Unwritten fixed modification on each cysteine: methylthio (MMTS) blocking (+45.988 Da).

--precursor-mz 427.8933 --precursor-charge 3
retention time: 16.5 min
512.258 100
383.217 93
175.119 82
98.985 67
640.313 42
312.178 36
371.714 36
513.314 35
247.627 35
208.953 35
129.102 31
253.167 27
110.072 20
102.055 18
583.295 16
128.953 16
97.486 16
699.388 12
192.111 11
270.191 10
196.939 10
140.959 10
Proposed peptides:
* LRKDEGAEAHR (confidence 99%)
Calculated mass: 1280.6585 Da
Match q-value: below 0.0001
Observed mass: 1280.658 Da
Peak identities:
512.258 100 (y4)
383.217 93 (y3)
175.119 82 (y1)
98.985 67 (?)
640.313 42 (y6)
312.178 36 (y2)
371.714 36 (?)
513.314 35 (b4)
247.627 35 (y4-H2O^2)
208.953 35 (?)
129.102 31 (?)
253.167 27 (b2-NH3)
110.072 20 (immonium H)
102.055 18 (immonium E)
583.295 16 (y5)
128.953 16 (?)
97.486 16 (?)
699.388 12 (?)
192.111 11 (y3^2)
270.191 10 (b2)
196.939 10 (?)
140.959 10 (?)

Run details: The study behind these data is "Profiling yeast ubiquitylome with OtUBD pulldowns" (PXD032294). Origin (species): Saccharomyces cerevisiae. Yeast grown in YPD to mid-log phase and lysed by cryogrinding with NEM. Lysate was native or urea-denatured, then pulled down with OtUBD or control resin and eluted with glycine pH 2.5. Proteins were MMTS-alkylated, trypsin-digested and analysed by LC-MS/MS on a Q Exactive. enzyme=trypsin. Recorded on Q Exactive.